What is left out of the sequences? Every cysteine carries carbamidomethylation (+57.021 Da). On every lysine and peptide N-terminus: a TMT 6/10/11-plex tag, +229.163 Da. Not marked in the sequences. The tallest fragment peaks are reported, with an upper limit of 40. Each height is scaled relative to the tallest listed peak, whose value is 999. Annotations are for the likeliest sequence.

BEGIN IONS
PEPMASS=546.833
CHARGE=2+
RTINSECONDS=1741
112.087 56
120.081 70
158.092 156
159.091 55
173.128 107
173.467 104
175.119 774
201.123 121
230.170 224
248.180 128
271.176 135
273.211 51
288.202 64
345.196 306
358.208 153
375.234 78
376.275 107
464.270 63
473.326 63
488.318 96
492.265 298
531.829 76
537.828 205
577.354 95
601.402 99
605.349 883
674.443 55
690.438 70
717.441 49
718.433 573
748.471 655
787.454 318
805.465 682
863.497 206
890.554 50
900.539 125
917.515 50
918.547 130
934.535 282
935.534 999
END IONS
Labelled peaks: 175.119 -> y1 | 288.202 -> y2 | 375.234 -> y3 | 488.318 -> y4 | 601.402 -> y5 | 748.471 -> y6 | 345.196 -> b1 | 492.265 -> b2 | 605.349 -> b3 | 718.433 -> b4 | 805.465 -> b5 | 918.547 -> b6 | 158.092 -> y1-NH3 | 271.176 -> y2-NH3 | 358.208 -> y3-NH3 | 787.454 -> b5-H2O | 900.539 -> b6-H2O | 464.270 -> a2 | 577.354 -> a3 | 690.438 -> a4 | 890.554 -> a6 | 537.828 -> parent-H2O++ | 173.128 -> int IS-CO | 201.123 -> int IS | 112.087 -> R-NH3 immonium | 120.081 -> F immonium | 230.170 -> intact tag
Possible peptides: {"DFLISLR": "99%"}
Mods: only the fixed ones
Calculated monoisotopic mass: 1091.6542 Da
Intensity explained: 75%
Backbone bonds with an ion: 6 of 6
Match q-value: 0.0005
Order not fixed by the main ion series: none

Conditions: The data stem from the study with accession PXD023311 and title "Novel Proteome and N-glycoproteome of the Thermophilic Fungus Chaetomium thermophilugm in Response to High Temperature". Source organism: Thermochaetoides thermophila. Conditions of this sample: strain: CGMCC 3.17990; material: mycelium; medium: CCM medium; time: 3 days growth; temperature: 30, 50 and 55 °C mixed in one TMT set; fraction: 2. Digestion: trypsin. Which instrument and fragmentation? Q Exactive Plus and HCD.